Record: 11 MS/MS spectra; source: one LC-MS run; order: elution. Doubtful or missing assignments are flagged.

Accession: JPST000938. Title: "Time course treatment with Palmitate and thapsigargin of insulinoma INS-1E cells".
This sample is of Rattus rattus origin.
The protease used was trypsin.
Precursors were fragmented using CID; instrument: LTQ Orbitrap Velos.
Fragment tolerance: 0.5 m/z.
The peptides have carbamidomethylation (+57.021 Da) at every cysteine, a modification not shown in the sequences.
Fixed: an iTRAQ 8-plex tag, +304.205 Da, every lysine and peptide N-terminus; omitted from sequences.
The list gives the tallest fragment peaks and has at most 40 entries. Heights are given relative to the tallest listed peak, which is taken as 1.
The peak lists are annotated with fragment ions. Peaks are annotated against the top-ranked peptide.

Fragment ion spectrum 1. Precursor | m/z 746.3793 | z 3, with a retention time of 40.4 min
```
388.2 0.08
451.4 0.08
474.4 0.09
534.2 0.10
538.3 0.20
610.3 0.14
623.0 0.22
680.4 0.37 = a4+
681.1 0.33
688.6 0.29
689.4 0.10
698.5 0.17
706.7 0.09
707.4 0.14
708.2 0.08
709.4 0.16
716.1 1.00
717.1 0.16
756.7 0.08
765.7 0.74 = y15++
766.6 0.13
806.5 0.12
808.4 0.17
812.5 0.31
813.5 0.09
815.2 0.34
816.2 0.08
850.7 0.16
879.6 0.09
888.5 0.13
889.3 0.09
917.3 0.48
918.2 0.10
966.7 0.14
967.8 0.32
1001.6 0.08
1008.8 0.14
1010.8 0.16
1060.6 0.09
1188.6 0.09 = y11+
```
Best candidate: SGVCGRAGGVQTPVGSQCR
Posterior probability: 30%
Other candidates: TYDPSGDSTLPTCSK 5%
Precursor neutral mass: 2236.116 Da

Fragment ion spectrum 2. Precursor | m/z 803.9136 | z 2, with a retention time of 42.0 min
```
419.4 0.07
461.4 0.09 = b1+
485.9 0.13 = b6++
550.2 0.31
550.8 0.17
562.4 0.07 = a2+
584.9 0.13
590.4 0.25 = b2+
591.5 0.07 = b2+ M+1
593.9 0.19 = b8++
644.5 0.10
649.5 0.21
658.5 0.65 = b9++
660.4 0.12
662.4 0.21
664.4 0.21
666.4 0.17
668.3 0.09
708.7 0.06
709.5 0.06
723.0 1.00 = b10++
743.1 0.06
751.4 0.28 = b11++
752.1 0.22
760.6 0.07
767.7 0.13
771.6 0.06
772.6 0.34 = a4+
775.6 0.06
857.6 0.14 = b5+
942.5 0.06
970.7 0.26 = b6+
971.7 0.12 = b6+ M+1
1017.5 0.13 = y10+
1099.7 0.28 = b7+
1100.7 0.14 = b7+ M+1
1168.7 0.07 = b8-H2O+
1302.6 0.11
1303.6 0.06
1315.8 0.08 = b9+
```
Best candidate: REPLGLESEEGS
Posterior probability: 99%
Share of listed intensity explained: 61% | Precursor neutral mass: 1605.813 Da

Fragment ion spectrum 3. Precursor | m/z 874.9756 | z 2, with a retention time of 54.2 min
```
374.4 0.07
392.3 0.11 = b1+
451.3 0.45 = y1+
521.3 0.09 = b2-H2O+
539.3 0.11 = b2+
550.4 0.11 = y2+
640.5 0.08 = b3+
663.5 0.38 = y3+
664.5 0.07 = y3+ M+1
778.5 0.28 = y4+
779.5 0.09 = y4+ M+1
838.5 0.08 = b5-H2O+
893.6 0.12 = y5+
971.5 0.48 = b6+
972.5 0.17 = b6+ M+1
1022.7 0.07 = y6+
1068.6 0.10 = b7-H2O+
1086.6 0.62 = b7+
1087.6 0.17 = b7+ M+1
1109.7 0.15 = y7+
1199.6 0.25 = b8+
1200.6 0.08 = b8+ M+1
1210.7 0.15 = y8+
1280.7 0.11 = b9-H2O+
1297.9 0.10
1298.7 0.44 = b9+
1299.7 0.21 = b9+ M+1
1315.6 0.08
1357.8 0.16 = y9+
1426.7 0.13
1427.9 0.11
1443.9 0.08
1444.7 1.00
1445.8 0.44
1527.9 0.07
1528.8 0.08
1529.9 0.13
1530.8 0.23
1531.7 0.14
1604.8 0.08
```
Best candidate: SFTSEDDLVK
Posterior probability: 99%
Share of listed intensity explained: 65% | Precursor neutral mass: 1747.937 Da

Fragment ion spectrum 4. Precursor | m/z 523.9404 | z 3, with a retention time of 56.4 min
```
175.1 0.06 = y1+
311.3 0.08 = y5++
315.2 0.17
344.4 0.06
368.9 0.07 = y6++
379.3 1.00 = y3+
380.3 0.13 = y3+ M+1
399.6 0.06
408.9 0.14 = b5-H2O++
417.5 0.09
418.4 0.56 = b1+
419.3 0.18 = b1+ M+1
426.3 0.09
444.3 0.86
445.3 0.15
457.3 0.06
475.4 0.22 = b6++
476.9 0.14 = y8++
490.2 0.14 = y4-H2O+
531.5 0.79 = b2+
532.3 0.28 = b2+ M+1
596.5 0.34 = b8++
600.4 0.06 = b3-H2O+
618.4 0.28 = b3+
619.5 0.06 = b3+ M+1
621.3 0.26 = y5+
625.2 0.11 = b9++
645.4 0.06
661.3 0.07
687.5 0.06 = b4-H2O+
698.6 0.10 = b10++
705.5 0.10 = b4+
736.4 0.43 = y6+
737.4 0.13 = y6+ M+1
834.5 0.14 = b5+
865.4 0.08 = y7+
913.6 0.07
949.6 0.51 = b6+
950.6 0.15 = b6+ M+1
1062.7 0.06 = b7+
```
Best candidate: LLSSEDIEGM[+15.9949]R
Posterior probability: 99%
Share of listed intensity explained: 79% | Precursor neutral mass: 1568.799 Da

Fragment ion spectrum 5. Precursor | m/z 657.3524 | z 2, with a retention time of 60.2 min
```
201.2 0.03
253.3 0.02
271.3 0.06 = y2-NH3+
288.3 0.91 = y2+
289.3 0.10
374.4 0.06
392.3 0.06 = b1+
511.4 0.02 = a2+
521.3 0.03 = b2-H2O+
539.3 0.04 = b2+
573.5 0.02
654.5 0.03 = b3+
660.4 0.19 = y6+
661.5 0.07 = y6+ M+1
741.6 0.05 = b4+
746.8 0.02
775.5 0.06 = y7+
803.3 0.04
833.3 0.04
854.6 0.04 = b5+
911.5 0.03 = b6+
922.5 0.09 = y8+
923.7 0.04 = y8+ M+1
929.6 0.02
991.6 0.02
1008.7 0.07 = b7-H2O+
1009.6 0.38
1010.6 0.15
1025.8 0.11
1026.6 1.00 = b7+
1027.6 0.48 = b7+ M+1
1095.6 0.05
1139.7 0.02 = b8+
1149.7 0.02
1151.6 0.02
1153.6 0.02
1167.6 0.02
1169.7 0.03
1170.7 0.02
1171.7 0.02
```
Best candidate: SFDSLGDLR
Posterior probability: 99%
Share of listed intensity explained: 73% | Precursor neutral mass: 1312.690 Da

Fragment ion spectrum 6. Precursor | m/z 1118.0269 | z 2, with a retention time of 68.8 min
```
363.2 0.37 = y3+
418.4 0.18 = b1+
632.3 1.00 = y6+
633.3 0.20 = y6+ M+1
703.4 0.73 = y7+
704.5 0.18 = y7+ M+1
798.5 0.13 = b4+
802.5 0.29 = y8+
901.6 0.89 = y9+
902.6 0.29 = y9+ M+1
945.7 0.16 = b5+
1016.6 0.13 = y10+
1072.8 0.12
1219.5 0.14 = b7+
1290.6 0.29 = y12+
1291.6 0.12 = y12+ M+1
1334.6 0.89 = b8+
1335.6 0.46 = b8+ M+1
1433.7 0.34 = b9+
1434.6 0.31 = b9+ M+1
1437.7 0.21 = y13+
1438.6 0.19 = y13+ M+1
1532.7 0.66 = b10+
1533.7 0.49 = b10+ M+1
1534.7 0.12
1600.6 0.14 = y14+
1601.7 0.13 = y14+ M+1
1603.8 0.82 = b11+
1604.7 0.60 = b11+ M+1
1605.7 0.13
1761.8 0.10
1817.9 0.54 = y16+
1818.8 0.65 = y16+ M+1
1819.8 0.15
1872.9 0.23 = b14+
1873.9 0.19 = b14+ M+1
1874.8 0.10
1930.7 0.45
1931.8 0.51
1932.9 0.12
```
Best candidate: LGCYFCNDVVAPGDSTR
Posterior probability: 99%
Share of listed intensity explained: 87% | Precursor neutral mass: 2234.039 Da

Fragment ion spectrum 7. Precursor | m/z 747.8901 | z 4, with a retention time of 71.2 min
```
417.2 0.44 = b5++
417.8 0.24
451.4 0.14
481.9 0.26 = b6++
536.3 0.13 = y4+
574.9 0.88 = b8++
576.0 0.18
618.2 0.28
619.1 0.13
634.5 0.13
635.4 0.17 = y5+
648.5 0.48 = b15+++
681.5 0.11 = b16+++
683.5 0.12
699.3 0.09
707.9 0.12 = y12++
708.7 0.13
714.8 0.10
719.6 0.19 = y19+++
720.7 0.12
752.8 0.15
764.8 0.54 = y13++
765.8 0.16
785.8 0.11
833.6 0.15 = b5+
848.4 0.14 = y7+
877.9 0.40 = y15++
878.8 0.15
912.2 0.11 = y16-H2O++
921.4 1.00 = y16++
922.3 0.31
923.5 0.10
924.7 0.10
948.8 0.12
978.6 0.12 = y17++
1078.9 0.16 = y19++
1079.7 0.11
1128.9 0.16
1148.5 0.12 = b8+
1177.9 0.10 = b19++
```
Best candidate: RAGEDEADSPELPRDVVNVVFVDR
Posterior probability: 99%
Share of listed intensity explained: 64% | Precursor neutral mass: 2987.531 Da

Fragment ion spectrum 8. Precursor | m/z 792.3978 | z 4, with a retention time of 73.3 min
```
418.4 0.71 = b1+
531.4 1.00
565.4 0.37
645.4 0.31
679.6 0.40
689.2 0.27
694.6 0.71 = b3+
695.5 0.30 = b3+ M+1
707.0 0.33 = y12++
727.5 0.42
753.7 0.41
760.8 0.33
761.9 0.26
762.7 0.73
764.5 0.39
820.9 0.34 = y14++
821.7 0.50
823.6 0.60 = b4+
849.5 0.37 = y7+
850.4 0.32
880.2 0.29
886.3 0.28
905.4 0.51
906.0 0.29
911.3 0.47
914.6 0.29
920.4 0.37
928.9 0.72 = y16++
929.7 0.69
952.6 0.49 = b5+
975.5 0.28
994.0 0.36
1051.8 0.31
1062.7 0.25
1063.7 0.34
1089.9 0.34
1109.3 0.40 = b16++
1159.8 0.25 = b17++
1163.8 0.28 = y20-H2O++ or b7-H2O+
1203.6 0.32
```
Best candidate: ILYEENDESEVEIIHVTSPM[+15.9949]LETR
Posterior probability: 90%
Share of listed intensity explained: 33% | Precursor neutral mass: 3165.562 Da

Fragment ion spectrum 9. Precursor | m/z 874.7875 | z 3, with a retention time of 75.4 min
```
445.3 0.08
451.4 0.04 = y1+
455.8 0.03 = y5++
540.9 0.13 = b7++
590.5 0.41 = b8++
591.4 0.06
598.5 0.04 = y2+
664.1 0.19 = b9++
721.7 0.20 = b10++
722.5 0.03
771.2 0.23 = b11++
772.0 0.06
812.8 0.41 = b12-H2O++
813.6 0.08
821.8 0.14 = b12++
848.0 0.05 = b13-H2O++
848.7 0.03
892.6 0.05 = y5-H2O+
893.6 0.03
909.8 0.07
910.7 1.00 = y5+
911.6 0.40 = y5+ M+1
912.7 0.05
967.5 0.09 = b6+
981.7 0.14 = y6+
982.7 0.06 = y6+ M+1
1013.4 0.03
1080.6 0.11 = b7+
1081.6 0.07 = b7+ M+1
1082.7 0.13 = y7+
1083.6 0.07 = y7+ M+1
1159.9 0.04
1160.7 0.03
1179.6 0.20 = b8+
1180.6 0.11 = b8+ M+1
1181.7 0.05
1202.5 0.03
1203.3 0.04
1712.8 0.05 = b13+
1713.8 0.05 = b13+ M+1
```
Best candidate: GADCCVLVFDVTAPNTFK
Posterior probability: 99%
Share of listed intensity explained: 87% | Precursor neutral mass: 2621.341 Da

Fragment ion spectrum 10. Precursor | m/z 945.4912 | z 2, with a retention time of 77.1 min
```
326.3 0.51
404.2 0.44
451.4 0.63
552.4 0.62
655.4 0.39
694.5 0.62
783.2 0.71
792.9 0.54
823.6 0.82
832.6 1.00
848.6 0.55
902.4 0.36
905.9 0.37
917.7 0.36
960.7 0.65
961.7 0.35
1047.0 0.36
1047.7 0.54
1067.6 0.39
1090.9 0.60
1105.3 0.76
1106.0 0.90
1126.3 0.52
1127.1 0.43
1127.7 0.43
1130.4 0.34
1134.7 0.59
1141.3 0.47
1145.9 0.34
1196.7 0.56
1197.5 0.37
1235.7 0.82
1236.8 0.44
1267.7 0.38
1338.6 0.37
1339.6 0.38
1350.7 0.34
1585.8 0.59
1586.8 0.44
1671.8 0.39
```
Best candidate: unknown
Precursor neutral mass: 1888.968 Da

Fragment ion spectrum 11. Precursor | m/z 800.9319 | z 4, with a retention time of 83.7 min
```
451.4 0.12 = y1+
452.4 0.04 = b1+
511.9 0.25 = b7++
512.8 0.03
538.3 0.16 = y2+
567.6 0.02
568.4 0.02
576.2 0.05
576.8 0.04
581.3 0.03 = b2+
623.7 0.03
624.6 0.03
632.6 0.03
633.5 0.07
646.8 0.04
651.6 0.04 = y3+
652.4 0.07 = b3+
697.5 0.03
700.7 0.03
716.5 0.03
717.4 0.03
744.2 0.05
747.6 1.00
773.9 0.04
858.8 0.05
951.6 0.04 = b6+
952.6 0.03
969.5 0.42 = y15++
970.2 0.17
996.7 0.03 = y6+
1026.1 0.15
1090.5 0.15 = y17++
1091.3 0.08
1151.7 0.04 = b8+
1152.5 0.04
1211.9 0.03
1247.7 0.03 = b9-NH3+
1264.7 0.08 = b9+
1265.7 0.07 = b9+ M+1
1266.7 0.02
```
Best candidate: M[+15.9949]EAQGNAELPQLLGAVYVSEELSK
Posterior probability: 90%
Share of listed intensity explained: 42% | Precursor neutral mass: 3199.698 Da